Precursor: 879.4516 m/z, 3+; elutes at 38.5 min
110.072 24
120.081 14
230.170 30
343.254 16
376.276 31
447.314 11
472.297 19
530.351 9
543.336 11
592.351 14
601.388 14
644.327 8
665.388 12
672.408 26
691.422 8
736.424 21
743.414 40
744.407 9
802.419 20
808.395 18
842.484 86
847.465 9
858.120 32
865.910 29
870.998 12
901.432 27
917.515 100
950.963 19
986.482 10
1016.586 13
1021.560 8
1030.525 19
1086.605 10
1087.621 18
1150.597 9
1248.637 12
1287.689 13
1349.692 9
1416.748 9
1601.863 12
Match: no confident match
Neutral mass: 2635.333 Da

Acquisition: Species sampled: Rattus norvegicus. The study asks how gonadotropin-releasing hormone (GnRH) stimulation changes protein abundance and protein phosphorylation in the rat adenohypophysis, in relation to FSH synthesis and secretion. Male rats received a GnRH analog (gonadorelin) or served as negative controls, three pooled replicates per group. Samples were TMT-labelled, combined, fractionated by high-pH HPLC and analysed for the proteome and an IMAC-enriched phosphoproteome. The sample: material: adenohypophysis; multiplexed conditions: negative control and GnRH (gonadorelin) treated. The enzyme used for digestion was trypsin. Instrument used: Q Exactive HF. Fragmentation used: HCD.